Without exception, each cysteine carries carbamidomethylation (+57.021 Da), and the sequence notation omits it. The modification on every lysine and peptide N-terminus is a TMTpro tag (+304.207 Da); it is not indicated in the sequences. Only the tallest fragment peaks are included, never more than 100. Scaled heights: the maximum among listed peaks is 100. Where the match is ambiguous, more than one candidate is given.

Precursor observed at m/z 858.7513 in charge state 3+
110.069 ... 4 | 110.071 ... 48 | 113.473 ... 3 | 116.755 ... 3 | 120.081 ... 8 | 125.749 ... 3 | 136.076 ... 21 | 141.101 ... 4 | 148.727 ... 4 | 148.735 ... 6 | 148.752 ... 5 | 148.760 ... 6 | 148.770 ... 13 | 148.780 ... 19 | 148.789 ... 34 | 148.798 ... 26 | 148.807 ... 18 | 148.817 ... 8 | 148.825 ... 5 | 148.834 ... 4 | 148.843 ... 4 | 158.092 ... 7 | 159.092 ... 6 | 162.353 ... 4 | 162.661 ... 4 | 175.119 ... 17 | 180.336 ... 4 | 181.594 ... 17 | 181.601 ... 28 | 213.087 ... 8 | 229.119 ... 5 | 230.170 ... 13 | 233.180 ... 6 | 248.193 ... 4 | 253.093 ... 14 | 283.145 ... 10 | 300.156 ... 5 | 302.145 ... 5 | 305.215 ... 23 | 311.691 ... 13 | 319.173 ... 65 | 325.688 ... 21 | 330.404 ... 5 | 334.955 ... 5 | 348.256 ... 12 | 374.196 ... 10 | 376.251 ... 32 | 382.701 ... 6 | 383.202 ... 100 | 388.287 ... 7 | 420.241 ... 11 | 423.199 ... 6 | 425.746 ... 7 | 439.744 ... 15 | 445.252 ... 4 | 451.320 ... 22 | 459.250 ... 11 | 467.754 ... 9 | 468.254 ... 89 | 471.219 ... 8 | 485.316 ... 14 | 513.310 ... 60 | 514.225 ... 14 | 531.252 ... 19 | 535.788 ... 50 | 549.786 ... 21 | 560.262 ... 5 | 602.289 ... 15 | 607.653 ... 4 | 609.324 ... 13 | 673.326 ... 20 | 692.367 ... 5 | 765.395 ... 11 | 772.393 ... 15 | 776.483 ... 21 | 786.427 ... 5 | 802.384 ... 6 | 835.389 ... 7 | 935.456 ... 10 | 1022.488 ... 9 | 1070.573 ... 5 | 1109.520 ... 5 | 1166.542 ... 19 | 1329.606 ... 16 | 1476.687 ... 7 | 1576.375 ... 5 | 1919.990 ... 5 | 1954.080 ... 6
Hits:
#1 AHHDLGYFYGSSYVAAPDGSR	almost certain, 99%
Formula: C110[13C]7H165N29[15N]2O35
Monoisotopic mass: 2573.2260 Da
Error: +2.4 ppm
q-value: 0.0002
Taxon: Mus musculus
Observed mass: 2573.232 Da
Fragment annotation:
* 110.071 = immonium H
* 120.081 = immonium F
* 136.076 = immonium Y
* 158.092 = y1-NH3
* 175.119 = y1
* 213.087 = int PD
* 229.119 = int DL
* 253.093 = int HD
* 302.145 = y3-NH3
* 305.215 = tag ion
* 319.173 = y3
* 325.688 = b3++
* 348.256 = a1
* 374.196 = b4-H2O++
* 376.251 = b1
* 383.202 = b4++
* 423.199 = int HDLG
* 439.744 = b5++
* 459.250 = b6-H2O++
* 468.254 = b6++
* 485.316 = a2
* 513.310 = b2
* 514.225 = y5-NH3
* 531.252 = y5
* 549.786 = b7++
* 602.289 = y6
* 673.326 = y7
* 765.395 = b4
* 772.393 = y8
* 935.456 = y9
* 1022.488 = y10
* 1109.520 = y11
* 1166.542 = y12
* 1329.606 = y13
* 1476.687 = y14

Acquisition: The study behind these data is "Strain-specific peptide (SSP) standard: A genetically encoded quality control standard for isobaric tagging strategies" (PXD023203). Species sampled: Mus musculus. A TMTpro 16-plex reference sample built from liver proteomes of eight genetically divergent mouse strains serves as a standard to measure reporter-ion interference, using peptides carrying strain-specific missense variants. The same mixed standard was injected in triplicate with three acquisition methods (high-resolution MS2, SPS-MS3, real-time-search MS3), each with and without FAIMS ion mobility. Recorded for this sample: material: liver; mixed channels: liver from 8 mouse strains (129S1/SvImJ, A/J, C57BL/6J, CAST/EiJ, NOD/ShiLtJ, NZO/HlLtJ, PWK/PhJ, WSB/EiJ). The protein sample was treated with trypsin for digestion. Acquisition: HCD on Orbitrap Eclipse.